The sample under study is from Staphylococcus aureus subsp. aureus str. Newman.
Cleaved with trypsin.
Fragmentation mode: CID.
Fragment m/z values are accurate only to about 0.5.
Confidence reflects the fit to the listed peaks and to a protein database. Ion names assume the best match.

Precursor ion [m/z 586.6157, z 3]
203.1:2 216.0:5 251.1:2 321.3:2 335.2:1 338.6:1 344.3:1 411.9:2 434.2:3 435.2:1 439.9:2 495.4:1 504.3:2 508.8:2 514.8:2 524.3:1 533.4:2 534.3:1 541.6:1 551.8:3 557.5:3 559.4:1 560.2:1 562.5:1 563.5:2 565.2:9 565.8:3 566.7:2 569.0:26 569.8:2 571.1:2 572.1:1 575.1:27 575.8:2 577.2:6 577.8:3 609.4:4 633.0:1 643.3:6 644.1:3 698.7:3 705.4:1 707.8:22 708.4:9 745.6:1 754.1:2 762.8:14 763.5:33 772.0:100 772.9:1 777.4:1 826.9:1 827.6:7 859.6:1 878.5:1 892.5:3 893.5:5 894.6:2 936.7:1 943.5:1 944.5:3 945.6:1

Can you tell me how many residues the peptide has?
A total of 14 residues.

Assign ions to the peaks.
216.0 -> b2 | 439.9 -> y7(2+) | 504.3 -> y8(2+) | 563.5 -> y4 | 571.1 -> b5-NH3 | 643.3 -> y10(2+) | 707.8 -> y11(2+) | 762.8 -> y12-H2O(2+) | 772.0 -> y12(2+)

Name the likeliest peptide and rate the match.
1. SQQEDYESDILEK[+8.0142]R[+10.0083] (99%)

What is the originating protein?
Glycine betaine transporter 1 (NWMN_1261, A0A0H3K8I4), residues 524 to 537.